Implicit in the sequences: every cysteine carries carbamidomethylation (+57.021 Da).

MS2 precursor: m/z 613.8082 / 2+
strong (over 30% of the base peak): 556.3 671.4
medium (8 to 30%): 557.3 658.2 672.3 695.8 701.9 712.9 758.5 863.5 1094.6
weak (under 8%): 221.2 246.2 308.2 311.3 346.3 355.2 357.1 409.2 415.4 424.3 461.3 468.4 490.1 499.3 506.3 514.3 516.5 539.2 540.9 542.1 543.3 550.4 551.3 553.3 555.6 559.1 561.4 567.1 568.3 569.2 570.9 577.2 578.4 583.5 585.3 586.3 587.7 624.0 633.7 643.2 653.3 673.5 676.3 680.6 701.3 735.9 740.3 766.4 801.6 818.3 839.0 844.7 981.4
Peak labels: 246.2 is y2, 409.2 is y3, 556.3 is y4, 766.4 is y6, 863.5 is y7, 461.3 is b4, 671.4 is b6, 818.3 is b7, 981.4 is b8, 1094.6 is b9, 539.2 is y4-NH3, 653.3 is b6-H2O, 557.3 is y4 13C, 672.3 is b6 13C
ID: DTFPPIFYLN
Confidence in the match: 99%
Lower-ranked matches: -
Mods: none
Calculated mass: 1225.6019 Da
Error: -0.1 ppm
Cleavages seen: 6 of 9
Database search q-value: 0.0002
Species: Schizosaccharomyces pombe
Observed mass: 1225.602 Da

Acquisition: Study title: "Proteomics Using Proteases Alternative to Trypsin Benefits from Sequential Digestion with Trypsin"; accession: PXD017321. The sample analysed here came from Schizosaccharomyces pombe OY26. Conditions of this sample: strain: oy26; material: whole cell lysate; extract: in-gel digest with AspN. Cleaved with Asp-N. Instrument: LTQ Orbitrap Elite; fragmentation: CID. The fragment scans are low resolution (about ±0.5 m/z).